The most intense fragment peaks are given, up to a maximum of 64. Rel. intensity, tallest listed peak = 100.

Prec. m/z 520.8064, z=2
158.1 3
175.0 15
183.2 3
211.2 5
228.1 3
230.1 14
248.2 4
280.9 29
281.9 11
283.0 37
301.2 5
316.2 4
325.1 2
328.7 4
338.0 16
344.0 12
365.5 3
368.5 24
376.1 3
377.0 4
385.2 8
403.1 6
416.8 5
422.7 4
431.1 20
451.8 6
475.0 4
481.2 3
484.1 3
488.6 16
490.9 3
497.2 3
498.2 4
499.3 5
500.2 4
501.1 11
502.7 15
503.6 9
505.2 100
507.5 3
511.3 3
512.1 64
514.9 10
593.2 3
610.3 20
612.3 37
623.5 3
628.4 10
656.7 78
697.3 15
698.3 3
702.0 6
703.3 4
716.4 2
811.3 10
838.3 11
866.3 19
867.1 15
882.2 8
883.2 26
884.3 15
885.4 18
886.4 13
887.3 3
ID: [TMT6plex]-NSPQPLR
P(correct): 75%
Other contenders: other (25%)
Precursor neutral mass: 1039.598 Da
Assigned peaks: {"158.1": "y1-NH3+", "175.0": "y1+", "316.2": "a1+", "344.0": "b1+", "385.2": "y3+", "403.1": "a2+", "431.1": "b2+", "511.3": "b3-NH3+", "512.1": "p-H2O++", "593.2": "y5-NH3+", "610.3": "y5+", "697.3": "y6+", "698.3": "y6+ iso1", "866.3": "b6+"}

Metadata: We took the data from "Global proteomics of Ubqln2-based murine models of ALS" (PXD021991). Species in the dataset: Homo sapiens and Mus musculus. Experimental condition: material: hippocampus; tmt channels: Ubqln2 knockout and wild type littermates mixed; method: TMT10-plex SPS-MS3, Orbitrap Fusion; fraction: 10. The proteins underwent trypsin digestion. The method of fragmentation was CID. MS2 resolution: low (0.5 m/z tolerance).